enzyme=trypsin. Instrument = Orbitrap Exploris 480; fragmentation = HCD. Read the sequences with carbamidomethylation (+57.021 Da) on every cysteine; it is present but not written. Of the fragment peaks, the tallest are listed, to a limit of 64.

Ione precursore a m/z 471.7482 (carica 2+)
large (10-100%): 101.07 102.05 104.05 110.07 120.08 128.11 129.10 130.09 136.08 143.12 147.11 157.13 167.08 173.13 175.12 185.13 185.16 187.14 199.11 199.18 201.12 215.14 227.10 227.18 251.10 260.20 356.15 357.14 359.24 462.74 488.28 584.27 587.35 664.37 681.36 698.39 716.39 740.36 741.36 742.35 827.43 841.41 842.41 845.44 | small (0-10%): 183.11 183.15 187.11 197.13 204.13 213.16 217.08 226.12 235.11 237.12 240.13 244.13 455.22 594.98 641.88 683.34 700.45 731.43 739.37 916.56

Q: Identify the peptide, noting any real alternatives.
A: PEEVEALR, confident

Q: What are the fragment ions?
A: 102.05 immonium E; 175.12 y1; 199.11 a2; 227.10 b2; 356.15 b3; 359.24 y3; 455.22 b4; 462.74 precursor-H2O++; 488.28 y4; 587.35 y5; 698.39 y6-H2O; 716.39 y6; 827.43 y7-H2O; 845.44 y7

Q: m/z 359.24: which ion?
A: At m/z 359.24 the ion is y3, which denotes the last 3 residues (ALR), charge 1+.

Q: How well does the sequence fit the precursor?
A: Computed m/z 471.7482, giving 0.0 ppm error.